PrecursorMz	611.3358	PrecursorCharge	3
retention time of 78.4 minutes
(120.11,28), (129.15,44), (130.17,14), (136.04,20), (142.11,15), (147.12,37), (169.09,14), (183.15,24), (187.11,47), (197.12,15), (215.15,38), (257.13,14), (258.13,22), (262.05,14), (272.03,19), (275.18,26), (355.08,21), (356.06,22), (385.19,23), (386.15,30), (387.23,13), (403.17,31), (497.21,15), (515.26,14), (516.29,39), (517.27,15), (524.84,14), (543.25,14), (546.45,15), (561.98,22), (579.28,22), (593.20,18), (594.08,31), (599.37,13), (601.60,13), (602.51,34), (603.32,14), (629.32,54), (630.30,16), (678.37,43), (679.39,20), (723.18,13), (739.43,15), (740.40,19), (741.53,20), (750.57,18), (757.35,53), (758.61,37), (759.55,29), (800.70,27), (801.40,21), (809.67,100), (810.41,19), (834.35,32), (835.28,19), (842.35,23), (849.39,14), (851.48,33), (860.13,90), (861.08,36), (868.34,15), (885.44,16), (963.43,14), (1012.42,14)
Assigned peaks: 129.15: y1-H2O; 147.12: y1; 187.11: a2; 197.12: b2-H2O; 215.15: b2; 257.13: y2-H2O; 258.13: y2-NH3; 275.18: y2; 385.19: y3-H2O; 386.15: y3-NH3; 403.17: y3; 516.29: y4; 517.27: y4+i; 602.51: b10(2+); 629.32: y5; 630.30: y5+i; 739.43: y6-H2O; 740.40: y6-NH3; 757.35: y6; 809.67: y13(2+); 834.35: b7; 835.28: b7+i; 860.13: y14(2+); 885.44: y7
Possible peptides:
* ITTC[Carbamidomethyl]KTELQQLIQQK, 99%
Mods: carbamidomethylation on C4; Theoretical neutral mass: 1830.9873 Da; Error: -1.0 ppm; Matched intensity: 51%; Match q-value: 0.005; Protein's organism: Mus musculus

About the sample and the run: Sample organism: Mus musculus. Recorded for this sample: material: foetal testis; time: embryonic day 16.5; genotype: Spocd1 HA-tagged (Spocd1HA/+); treatment: benzonase; extract: anti-HA immunoprecipitation. Protease: trypsin. Peptides were fragmented with HCD and the spectra were recorded on Orbitrap Fusion Lumos. Fragment m/z values are accurate only to about 0.5.